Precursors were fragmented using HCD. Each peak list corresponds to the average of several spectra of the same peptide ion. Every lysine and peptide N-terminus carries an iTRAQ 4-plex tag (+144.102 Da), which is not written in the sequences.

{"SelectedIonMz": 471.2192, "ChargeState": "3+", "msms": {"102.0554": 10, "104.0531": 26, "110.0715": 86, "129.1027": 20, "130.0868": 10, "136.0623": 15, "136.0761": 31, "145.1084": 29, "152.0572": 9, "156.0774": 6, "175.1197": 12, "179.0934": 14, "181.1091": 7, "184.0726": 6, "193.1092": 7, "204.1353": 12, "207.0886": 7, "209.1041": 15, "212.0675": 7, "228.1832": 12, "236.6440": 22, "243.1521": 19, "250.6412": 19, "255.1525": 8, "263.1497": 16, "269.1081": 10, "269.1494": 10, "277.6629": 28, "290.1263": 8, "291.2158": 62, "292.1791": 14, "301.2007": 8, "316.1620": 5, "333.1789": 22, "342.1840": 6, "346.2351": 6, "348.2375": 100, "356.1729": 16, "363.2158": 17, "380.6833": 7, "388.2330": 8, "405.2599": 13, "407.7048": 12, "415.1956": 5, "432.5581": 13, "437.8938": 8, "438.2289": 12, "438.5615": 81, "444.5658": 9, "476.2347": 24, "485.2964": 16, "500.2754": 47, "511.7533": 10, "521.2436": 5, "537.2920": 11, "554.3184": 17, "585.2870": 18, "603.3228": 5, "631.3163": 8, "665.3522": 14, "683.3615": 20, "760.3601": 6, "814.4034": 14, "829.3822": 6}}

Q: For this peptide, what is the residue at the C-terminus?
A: K (lysine).

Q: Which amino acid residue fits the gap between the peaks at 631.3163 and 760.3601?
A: Peak-to-peak difference 129.0438; matches glutamate (E), residue mass 129.0426.

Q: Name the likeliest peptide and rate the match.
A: FAHMES(+79.97)HGK
Estimated confidence: very strong, 99%

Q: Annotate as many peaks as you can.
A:
y1 +K: 291.2158
y2 +G: 348.2375
y3 +H: 485.2964
y3(2+): 243.1521
b1 +F: 292.1791
b2 +A: 363.2158
b3 +H: 500.2754
b3(2+): 250.6412
b4 +M: 631.3163
b4(2+): 316.1620
b5 +E: 760.3601
b5(2+): 380.6833
y4-H3PO4: 554.3184
y4-H3PO4(2+): 277.6629
y5-H3PO4: 683.3615
y5-H3PO4(2+): 342.1840
y6-H3PO4: 814.4034
y6-H3PO4(2+): 407.7048
y7-H3PO4(2+): 476.2347
y8-H3PO4(2+): 511.7533
b6-H3PO4: 829.3822
b6-H3PO4(2+): 415.1956
a4: 603.3228
parent-H3PO4(3+): 438.5615
internal AH-CO: 181.1091
internal AH: 209.1041
internal HM: 269.1081
immonium E: 102.0554
immonium M: 104.0531
immonium H: 110.0715
tag ion: 145.1084

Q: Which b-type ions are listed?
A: b1, b2, b3, b4 and b5.

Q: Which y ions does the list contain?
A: y1, y2 and y3.